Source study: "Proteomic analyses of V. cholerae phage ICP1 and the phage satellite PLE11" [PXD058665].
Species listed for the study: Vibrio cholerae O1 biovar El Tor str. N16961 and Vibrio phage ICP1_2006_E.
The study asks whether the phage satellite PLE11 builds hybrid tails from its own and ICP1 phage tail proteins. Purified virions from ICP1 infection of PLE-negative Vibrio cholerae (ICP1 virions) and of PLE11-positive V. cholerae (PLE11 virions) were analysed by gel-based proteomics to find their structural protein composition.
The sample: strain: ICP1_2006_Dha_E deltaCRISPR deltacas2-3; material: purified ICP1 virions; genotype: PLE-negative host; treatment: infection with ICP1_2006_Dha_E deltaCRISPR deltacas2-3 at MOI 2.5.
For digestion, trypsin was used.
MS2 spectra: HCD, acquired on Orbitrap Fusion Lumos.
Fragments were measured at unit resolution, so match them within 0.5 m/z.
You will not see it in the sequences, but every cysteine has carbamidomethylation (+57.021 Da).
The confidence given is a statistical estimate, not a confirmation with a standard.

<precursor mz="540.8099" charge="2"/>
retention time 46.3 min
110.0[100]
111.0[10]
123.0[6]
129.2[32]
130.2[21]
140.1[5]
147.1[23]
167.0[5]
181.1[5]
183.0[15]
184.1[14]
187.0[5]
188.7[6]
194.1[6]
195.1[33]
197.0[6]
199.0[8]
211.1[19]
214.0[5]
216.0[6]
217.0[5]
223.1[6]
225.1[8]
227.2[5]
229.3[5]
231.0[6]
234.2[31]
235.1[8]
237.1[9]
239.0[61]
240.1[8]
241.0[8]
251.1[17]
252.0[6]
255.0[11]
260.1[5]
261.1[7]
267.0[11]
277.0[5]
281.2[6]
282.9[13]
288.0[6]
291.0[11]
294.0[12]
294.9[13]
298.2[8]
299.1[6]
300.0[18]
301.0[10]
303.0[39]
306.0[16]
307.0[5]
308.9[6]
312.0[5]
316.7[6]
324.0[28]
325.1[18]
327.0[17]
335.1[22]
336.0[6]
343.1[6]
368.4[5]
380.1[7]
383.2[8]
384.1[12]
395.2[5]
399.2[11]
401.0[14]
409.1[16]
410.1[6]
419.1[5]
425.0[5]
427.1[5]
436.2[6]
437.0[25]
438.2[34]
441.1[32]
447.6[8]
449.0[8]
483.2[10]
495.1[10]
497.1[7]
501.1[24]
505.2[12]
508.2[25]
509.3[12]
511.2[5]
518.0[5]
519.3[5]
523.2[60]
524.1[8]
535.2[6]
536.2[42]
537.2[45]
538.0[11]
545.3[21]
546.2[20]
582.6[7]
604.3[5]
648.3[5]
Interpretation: HGEIVPLTSK, probability 99%
Modified residues: none
Formula: C48H81N13O15
Monoisotopic mass: 1079.5975 Da
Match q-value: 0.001
Observed mass: 1079.605 Da
Order taken from the database: H1-G2, P6-L7
Explained peaks:
mz,ion
129.2,y1-H2O
147.1,y1
167.0,a2
195.1,b2
234.2,y2
306.0,b3-H2O
324.0,b3
335.1,y3
409.1,a4
419.1,b4-H2O
437.0,b4
536.2,b5
545.3,y5